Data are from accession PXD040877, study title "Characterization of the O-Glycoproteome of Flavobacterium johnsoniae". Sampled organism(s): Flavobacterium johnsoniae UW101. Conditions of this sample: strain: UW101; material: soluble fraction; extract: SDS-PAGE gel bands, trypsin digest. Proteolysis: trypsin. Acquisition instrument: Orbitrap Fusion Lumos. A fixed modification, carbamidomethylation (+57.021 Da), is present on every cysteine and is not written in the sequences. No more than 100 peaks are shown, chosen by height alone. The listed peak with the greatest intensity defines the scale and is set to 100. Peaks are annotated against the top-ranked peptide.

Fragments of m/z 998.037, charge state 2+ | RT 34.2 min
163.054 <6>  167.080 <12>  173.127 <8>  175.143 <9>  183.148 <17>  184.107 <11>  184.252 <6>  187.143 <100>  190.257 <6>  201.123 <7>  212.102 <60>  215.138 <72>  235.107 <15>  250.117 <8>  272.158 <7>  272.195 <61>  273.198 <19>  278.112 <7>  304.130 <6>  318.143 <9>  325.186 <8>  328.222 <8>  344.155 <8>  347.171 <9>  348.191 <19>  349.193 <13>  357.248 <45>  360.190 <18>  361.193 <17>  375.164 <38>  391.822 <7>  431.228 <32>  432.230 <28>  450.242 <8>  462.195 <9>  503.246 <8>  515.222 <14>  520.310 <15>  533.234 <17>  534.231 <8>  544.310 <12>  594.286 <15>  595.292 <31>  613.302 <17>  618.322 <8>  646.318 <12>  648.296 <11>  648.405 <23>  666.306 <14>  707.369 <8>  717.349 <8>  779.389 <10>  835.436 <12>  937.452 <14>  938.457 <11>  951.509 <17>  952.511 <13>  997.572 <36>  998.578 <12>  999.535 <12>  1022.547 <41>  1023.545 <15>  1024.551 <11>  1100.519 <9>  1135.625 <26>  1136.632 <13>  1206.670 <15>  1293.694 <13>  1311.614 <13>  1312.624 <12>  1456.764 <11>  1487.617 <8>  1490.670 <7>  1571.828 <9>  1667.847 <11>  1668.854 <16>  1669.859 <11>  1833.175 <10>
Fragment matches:
187.14 → a2+
215.14 → b2+
272.16 → int(SAI)
325.19 → int(LPN)
328.22 → b3+
357.25 → y3+
375.16 → int(PNY)
462.20 → int(PNYS)
520.31 → y4+
533.23 → int(PNYSA)
646.32 → int(PNYSAI)
648.41 → y5+
951.51 → y8+
952.51 → y8+ M+1
1022.55 → y9+
1023.55 → y9+ M+1
1024.55 → y9+ M+2
1135.63 → y10+
1136.63 → y10+ M+1
1206.67 → y11+
1293.69 → y12+
1456.76 → y13+
1667.85 → y15+
1668.85 → y15+ M+1
1669.86 → y15+ M+2
Match: TILPNYSAIATSDKYPIK (99%)
Calculated monoisotopic mass: 1994.0724 Da
From protein: SAM-dependent chlorinase/fluorinase (Fjoh_2724, A5FGD0)
Residues: 211-228
Taxon: Flavobacterium johnsoniae
Residues whose order the peaks leave open: T1-I2, P4-N5, T11-D13, P16-K18